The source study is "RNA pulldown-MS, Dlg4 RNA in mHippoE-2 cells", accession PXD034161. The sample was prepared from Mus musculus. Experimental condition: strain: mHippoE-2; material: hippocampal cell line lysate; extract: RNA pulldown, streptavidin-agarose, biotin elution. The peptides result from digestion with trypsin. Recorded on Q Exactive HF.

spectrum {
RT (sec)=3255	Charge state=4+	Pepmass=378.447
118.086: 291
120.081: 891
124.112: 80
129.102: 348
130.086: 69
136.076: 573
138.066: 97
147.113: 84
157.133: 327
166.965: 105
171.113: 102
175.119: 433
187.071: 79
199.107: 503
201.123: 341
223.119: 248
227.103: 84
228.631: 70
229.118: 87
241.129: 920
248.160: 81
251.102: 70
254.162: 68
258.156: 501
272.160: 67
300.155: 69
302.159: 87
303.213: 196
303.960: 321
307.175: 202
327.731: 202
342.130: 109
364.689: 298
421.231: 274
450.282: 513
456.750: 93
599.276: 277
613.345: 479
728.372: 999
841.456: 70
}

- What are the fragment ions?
  - 175.119: y1 +R
- 303.213: y2 +K
- 450.282: y3 +F
- 613.345: y4 +Y
- 307.175: y4^2+
- 728.372: y5 +D
- 364.689: y5^2+
- 841.456: y6 +I
- 421.231: y6^2+
- 456.750: y7^2+ +A
- 258.156: b2 +TR
- 599.276: b5 +PED
- 241.129: b2-NH3
- 187.071: internal DA
- 199.107: internal PE-CO
- 201.123: internal ID-CO
- 227.103: internal PE
- 229.118: internal ID
- 254.162: internal RP
- 300.155: internal DAI
- 342.130: internal PED
- 120.081: immonium F
- 136.076: immonium Y

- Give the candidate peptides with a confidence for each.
  * TRPEDAIDYFKR [0.99]

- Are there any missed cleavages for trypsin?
  1 (after K11).